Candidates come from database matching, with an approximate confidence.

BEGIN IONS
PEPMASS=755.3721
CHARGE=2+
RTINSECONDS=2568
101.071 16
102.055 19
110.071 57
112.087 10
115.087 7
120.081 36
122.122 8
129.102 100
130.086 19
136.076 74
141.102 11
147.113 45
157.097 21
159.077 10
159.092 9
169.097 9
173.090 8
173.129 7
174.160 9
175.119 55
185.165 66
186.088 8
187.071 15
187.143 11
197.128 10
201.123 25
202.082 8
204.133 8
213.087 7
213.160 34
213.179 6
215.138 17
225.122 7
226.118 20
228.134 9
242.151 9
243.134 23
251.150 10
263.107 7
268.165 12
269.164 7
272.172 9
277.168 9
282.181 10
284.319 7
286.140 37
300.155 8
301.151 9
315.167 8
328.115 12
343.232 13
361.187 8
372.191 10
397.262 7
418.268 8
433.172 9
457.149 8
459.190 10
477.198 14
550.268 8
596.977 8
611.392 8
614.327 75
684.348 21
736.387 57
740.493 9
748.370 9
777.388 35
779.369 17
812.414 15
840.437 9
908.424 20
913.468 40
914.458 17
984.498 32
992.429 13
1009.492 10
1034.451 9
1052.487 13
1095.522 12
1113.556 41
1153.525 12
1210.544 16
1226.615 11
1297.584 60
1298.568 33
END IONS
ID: VLSGGSTM[+15.9949]FPGVADR (85%); else VLSGGSTMFP[+15.9949]GVADR (15%)
Modified residues: oxidation on M8
Precursor mass error: +0.2 ppm
Matched intensity: 29%
Termini: one end was not made by the enzyme
Order not shown by the fragments: V1-L2, G5-S6, M8-F9, P10-V12, A13-D14
Peak assignments (best match): 112.087 is R-NH3 immonium; 120.081 is F immonium; 175.119 is y1; 185.165 is a2; 202.082 is int(SGG); 213.160 is b2; 228.134 is int(GVA); 282.181 is b3-H2O; 286.140 is int(VAD); 315.167 is int(LSGG); 361.187 is y3; 372.191 is y7-H2O²⁺; 614.327 is y6; 908.424 is y8; 1009.492 is y9; 1153.525 is y11; 1210.544 is y12; 1297.584 is y13

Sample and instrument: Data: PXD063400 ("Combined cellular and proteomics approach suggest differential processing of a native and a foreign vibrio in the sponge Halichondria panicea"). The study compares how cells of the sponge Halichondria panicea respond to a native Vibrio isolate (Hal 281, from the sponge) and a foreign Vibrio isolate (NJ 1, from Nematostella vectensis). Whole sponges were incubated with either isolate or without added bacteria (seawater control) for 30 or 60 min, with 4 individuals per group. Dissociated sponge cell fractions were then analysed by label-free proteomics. enzyme=trypsin. Instrument: Q Exactive Plus, HCD.